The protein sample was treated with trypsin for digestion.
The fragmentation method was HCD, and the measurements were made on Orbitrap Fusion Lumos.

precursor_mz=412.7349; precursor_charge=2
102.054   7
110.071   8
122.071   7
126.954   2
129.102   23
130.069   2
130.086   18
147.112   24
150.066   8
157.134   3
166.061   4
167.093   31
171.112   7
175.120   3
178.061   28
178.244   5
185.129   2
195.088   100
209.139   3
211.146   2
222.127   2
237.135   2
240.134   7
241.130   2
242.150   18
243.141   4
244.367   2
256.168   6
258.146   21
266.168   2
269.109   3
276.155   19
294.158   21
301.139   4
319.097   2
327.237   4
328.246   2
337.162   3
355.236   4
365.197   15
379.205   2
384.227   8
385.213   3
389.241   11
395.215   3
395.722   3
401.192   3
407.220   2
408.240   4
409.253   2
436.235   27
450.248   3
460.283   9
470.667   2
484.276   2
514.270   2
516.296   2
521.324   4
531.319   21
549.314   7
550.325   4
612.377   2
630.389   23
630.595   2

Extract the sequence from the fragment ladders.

Precursor m/z = 412.7349, charge = 2+, neutral mass = 823.455 Da.

y ladder (C-terminus first), start = water + proton (19.018):
y1 147.112: +128.094 = K
y2 276.155: +129.043 = E
y3 389.241: +113.086 = L/I
y4 460.283: +71.042 = A
y5 531.319: +71.036 = A
y6 630.389: +99.070 = V
Delta mass, final y ion to intact peptide (MH+): 194.07 = a gap consistent with G + H

The b series is read from the N-terminus and starts from a proton (1.007):
b2 195.088: +194.081 = a gap consistent with G + H
b3 294.158: +99.070 = V
b4 365.197: +71.039 = A
b5 436.235: +71.038 = A
b6 549.314: +113.079 = L/I
Whole peptide (MH+, less water) minus the last b ion: 257.14 = a gap consistent with E + K, or R + T

Together the steps give <gap 194.081>VAALEK, with each open stretch written as its mass. I and L are not distinguished.

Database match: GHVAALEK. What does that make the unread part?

GH accounts for the 194.081 gap (calc. 194.080).
Peptide mass: 823.455 Da (calculated).

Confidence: 99%
What each peak is: imm E (102.054), imm H (110.071), y1-H2O (129.102), y1-NH3 (130.086), y1 (147.112), internal AL-CO (157.134), a2 (167.093), internal VA (171.112), internal AL (185.129), b2 (195.088), y4-NH3++ (222.127), internal HV (237.135), internal VAA (242.150), internal AAL (256.168), y2-H2O (258.146), y5++ (266.168), y2 (276.155), b3 (294.158), internal VAAL (355.236), b4 (365.197), y7++ (384.227), internal AALE (385.213), y3 (389.241), a5 (408.240), b5 (436.235), y4 (460.283), a6 (521.324), y5 (531.319), b6 (549.314), y6-H2O (612.377), y6 (630.389)